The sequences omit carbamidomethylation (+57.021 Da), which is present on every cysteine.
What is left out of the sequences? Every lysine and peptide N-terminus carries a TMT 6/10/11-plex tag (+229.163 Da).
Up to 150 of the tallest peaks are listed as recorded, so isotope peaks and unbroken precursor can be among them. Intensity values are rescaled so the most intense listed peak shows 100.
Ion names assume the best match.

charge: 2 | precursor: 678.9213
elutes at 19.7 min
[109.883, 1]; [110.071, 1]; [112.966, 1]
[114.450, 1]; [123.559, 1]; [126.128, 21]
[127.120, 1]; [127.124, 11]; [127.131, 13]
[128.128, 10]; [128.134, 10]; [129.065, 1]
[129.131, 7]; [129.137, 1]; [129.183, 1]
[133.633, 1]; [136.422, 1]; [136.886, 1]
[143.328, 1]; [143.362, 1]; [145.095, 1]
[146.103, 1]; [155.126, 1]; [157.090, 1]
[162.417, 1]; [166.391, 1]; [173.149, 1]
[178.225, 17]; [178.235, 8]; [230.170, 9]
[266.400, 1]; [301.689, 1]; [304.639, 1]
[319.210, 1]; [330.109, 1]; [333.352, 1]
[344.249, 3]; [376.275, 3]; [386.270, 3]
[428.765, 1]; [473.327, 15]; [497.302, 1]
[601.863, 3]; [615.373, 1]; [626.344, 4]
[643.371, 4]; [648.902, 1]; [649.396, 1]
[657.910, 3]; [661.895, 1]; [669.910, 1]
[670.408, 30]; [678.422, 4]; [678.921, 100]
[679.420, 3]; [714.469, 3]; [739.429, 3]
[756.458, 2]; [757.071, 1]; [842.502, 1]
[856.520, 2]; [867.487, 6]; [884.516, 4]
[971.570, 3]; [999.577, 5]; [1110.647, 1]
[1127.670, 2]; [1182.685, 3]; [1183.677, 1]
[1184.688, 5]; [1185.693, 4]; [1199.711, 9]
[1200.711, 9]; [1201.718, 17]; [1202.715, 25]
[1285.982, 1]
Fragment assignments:
ion	m/z
y1 +K	376.28
y2 +P	473.33
y4 +LQ	714.47
y6 +QE	971.57
b1 +R	386.27
b3 +QE	643.37
b4 +L	756.46
b5 +Q	884.52
b2-NH3	497.30
b3-NH3	626.34
b4-NH3	739.43
b5-NH3	867.49
a3	615.37
a5	856.52
p-H2O++	669.91
p-NH3++	670.41
p++	678.92
tag ion	230.17
reporter	126.13
reporter	127.12
reporter	127.12
reporter	127.13
reporter	128.13
reporter	128.13
reporter	129.13
reporter	129.14
p++ M+1	679.42
ID: RQELQPK, probable, 95%
Modified residues: only the fixed ones | Calculated monoisotopic mass: 1355.8291 Da | Share of listed intensity explained: 66% | Bond coverage: 5 of 6 | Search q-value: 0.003 | From protein: Tubulin-specific chaperone C (Tbcc, M0R7S2) | Protein positions: 127-133 | Taxon: Rattus norvegicus | Measured neutral mass: 1355.828 Da | Order taken from the database: Q2-E3

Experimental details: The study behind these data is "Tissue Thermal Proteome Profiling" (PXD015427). Derived from Rattus norvegicus. The protease here was trypsin. Mass spectrometer Q Exactive, fragmentation HCD.